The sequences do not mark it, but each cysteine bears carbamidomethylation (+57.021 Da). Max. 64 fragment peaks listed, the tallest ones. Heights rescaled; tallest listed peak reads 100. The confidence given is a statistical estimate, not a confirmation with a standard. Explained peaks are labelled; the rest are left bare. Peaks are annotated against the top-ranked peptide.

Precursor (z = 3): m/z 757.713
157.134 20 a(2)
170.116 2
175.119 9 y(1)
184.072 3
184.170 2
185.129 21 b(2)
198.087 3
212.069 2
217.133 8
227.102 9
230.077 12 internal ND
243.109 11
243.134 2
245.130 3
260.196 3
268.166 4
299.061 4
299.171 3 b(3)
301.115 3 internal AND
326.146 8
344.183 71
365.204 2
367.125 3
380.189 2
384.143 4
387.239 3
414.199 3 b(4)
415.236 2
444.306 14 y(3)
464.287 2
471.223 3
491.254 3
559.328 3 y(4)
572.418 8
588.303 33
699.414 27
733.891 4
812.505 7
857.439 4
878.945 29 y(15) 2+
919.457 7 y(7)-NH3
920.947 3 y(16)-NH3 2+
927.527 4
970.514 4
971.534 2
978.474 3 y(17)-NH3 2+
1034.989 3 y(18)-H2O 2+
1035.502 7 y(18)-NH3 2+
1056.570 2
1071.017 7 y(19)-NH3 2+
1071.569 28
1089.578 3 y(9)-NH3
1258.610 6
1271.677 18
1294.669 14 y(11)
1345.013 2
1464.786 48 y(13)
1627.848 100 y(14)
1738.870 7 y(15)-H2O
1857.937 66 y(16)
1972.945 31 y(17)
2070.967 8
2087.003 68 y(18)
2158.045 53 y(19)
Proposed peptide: IANDTEYGLTSAVFTEDLRR
Assignment confidence: 99%
Other contenders: n/a
Matched intensity: 63%; Cleavages seen: 11 of 19; Neutral mass: 2270.117 Da

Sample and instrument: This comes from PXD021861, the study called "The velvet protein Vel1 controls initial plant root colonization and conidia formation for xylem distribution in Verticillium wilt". The sample was obtained from Verticillium dahliae JR2. Sample details: strain: JR2; material: mycelium; medium: potato dextrose medium; time: 72 h growth; extract: GFP-Trap affinity pull-down. Proteins were subjected to digestion with trypsin. The measurements were made on Q Exactive HF. Fragment peaks have been charge-reduced to 1+ wherever their charge could be determined.